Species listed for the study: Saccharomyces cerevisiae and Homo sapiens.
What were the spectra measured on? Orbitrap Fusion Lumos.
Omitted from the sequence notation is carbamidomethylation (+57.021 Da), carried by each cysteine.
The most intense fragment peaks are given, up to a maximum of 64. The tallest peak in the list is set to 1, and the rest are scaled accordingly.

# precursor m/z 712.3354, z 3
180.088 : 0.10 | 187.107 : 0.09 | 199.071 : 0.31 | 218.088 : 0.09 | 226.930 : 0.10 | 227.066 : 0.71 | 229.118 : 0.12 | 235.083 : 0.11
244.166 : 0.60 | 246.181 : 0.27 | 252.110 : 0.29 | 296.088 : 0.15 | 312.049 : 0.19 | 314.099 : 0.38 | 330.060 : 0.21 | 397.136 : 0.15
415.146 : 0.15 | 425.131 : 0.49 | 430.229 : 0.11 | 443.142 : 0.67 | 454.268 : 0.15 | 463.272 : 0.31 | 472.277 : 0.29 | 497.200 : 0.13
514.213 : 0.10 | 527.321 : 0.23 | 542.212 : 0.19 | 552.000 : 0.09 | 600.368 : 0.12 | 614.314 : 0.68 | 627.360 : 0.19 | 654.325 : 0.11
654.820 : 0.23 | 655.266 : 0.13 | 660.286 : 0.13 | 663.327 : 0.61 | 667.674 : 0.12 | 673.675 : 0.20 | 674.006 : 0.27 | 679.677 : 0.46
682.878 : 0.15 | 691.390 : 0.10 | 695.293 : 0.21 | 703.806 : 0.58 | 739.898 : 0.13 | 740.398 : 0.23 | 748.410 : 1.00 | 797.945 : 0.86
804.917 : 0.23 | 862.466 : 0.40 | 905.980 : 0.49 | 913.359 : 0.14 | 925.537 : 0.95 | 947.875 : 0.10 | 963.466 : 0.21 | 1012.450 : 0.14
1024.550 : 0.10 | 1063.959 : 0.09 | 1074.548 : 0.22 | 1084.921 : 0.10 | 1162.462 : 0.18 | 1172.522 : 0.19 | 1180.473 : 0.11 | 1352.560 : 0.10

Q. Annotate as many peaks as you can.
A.
| m/z | ion |
|---|---|
| 246.181 | y2 +VK |
| 472.277 | y4 +PE |
| 600.368 | y5 +K |
| 925.537 | y8 +PEV |
| 463.272 | y8(2+) |
| 527.321 | y9(2+) +K |
| 627.360 | y11(2+) +EA |
| 691.390 | y12(2+) +Q |
| 748.410 | y13(2+) +N |
| 797.945 | y14(2+) +V |
| 862.466 | y15(2+) +E |
| 905.980 | y16(2+) +S |
| 454.268 | y4-H2O |
| 682.878 | y12-NH3(2+) |
| 739.898 | y13-NH3(2+) |
| 227.066 | b2-H3PO4 |
| 314.099 | b3-H3PO4 |
| 443.142 | b4-H3PO4 |
| 542.212 | b5-H3PO4 |
| 913.359 | b8-H3PO4 |
| 679.677 | prec-H3PO4(3+) |
| 229.118 | internal-EV |
| 740.398 | y13-NH3(2+) M+1 |

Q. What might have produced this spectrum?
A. (ac)-S(ph)DSEVNQEAKPEVKPEVK (confidence 0.95); alternatively (ac)-SDS(ph)EVNQEAKPEVKPEVK (confidence 0.05)
Too few site-determining ions to place the modification firmly.

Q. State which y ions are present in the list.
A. y2, y4, y5, y8, y9, y11, y12, y13, y14, y15 and y16.

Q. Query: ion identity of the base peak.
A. The ion observed at m/z 748.410 is y13(2+). It represents the last 13 residues (NQEAKPEVKPEVK), charge 2+.